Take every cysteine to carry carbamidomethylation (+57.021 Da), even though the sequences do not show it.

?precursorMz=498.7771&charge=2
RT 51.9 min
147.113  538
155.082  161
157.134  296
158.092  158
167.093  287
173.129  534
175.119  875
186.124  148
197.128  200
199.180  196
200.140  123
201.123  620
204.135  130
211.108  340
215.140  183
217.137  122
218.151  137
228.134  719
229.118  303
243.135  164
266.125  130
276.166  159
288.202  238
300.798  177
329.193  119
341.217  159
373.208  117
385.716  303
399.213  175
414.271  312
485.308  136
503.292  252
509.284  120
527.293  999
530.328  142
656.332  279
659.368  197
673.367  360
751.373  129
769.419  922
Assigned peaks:
| m/z | ion |
|---|---|
| 175.119 | y1 +R |
| 329.193 | y3 +PG |
| 527.293 | y5 +PT |
| 656.332 | y6 +E |
| 769.419 | y7 +L |
| 228.134 | b2 +VQ |
| 341.217 | b3 +L |
| 158.092 | y1-NH3 |
| 509.284 | y5-H2O |
| 211.108 | b2-NH3 |
| 200.140 | a2 |
| 155.082 | int. PG |
| 215.140 | int. LE-CO |
| 243.135 | int. LE |
Peptide call: VQLEPTPGR (almost certain, 98%)
Molecular formula: C43H73N13O14
Theoretical neutral mass: 995.5400 Da
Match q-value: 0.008
Order taken from the database: V1-Q2, P5-T6, P7-G8

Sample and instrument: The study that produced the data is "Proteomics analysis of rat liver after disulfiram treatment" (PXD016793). Sample from Rattus norvegicus. The sample: strain: Sprague-Dawley; material: liver; treatment: none (standard diet alone); dose: 0 mg/kg body weight; medium: standard diet; time: 12 weeks. The protease used was trypsin. Which instrument and fragmentation? Q Exactive and HCD.